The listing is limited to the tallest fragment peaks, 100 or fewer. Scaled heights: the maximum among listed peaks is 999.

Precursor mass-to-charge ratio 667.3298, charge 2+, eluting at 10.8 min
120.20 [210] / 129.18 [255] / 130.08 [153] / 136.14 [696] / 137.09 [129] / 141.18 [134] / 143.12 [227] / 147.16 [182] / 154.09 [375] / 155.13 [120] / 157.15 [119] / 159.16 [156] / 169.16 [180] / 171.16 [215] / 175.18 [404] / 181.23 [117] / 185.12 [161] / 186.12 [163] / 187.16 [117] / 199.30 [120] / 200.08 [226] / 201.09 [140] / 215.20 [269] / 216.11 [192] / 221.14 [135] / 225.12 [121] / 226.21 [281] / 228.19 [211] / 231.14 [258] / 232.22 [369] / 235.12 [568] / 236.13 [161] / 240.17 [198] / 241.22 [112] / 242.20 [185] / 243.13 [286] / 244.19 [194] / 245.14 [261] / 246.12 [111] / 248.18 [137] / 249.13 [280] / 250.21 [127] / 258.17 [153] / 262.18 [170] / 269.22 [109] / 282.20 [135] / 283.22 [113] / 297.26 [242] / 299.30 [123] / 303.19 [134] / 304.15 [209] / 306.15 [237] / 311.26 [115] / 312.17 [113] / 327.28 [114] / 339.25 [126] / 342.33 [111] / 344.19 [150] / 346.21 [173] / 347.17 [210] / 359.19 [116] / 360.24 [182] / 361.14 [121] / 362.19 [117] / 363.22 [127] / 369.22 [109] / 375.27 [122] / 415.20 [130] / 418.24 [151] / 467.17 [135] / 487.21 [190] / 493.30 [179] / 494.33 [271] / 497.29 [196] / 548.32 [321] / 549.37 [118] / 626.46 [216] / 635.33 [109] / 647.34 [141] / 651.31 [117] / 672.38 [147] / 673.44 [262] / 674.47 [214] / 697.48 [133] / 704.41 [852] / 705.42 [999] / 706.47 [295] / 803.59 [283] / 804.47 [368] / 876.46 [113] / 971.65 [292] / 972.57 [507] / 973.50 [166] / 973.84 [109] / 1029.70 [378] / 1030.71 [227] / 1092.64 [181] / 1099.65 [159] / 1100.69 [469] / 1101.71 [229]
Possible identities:
* SM[+15.9949]AGPAVGVSAQSR (good, 90%)
Modified residues: oxidation on M2
Monoisotopic mass: 1332.6456 Da
Share of listed intensity explained: 19%
From protein: Polyadenylate-binding protein (LOC412602, A0A7M7LMV6)
Residues: 497-510
Species: Apis mellifera
Measured neutral mass: 1332.645 Da
Order not shown by the fragments: S1-M2, P5-A6, S10-Q12
Ion assignments:
y1-18 157.15
y1 175.18
b2 235.12
y2-17 245.14
y2 262.18
b3 306.15
b4 363.22
y5 548.32
y5 isotope 549.37
y6 647.34
y7 704.41
y8 803.59
y10 971.65
y12 1099.65

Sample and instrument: The sample is from Apis mellifera. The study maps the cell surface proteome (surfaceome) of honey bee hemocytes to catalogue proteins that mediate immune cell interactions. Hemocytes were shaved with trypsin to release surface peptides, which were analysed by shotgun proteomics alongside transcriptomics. Recorded for this sample: material: hemocytes; extract: cell-surface tryptic shaving peptides. The protease used was trypsin. Which instrument and fragmentation? Orbitrap Exploris 240 and HCD. Fragments were measured at unit resolution, so match them within 0.5 m/z.